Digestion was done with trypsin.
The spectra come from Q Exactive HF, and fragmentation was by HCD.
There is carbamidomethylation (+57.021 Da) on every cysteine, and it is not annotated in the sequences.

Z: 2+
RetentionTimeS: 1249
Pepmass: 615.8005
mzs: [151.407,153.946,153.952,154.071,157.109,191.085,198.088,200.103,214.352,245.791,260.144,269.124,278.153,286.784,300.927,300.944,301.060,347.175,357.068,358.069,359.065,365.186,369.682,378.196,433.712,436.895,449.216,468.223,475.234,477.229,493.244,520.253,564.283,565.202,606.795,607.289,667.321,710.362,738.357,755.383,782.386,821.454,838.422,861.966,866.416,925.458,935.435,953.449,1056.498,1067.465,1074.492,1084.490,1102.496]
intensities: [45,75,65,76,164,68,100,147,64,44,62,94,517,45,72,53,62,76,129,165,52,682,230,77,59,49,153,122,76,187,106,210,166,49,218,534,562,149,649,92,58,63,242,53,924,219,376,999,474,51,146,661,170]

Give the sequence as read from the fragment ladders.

Neutral precursor mass: 1229.586 Da, from m/z 615.8005 at charge 2+.

y fragments, read from the C-terminus, starting with one water and one proton (19.018):
y2 278.153: +259.135 = a gap that could be K + M
y3 365.186: +87.033 = S
y4 493.244: +128.058 = Q
y5 564.283: +71.039 = A
y7 782.386: +218.103 = a gap that could be A + F
y9 1074.492: +292.106 = a gap that could be E + Y
Spacing between the final y ion and MH+: 156.10 = R

b ions, from the N-terminus, starting at a proton (1.007):
b ion 449.216: +448.209 = a gap (residues unknown)
b ion 520.253: +71.037 = A
b ion 667.321: +147.068 = F
b ion 738.357: +71.036 = A
b ion 866.416: +128.059 = Q
b ion 953.449: +87.033 = S
b ion 1084.490: +131.041 = M
Whole peptide (MH+, less water) minus the last b ion: 128.09 = K

Together the steps give R<gap 292.106>AFAQSMK, with each open stretch written as its mass.

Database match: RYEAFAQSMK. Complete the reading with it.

292.106: YE, 292.106 by calculation
Total: 1229.586 Da calculated, 1229.586 Da from the precursor.

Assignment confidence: high, 99%
Matched peaks: 200.103 -> int(AQ), 260.144 -> y2-H2O, 278.153 -> y2, 347.175 -> y3-H2O, 365.186 -> y3, 369.682 -> b6^2, 433.712 -> b7^2, 449.216 -> b3, 468.223 -> b8-H2O^2, 475.234 -> y4-H2O, 477.229 -> b8^2, 493.244 -> y4, 520.253 -> b4, 564.283 -> y5, 606.795 -> p-H2O^2, 607.289 -> p-NH3^2, 667.321 -> b5, 710.362 -> a6, 738.357 -> b6, 782.386 -> y7, 838.422 -> a7, 866.416 -> b7, 925.458 -> a8, 935.435 -> b8-H2O, 953.449 -> b8, 1056.498 -> a9, 1067.465 -> b9-NH3, 1074.492 -> y9, 1084.490 -> b9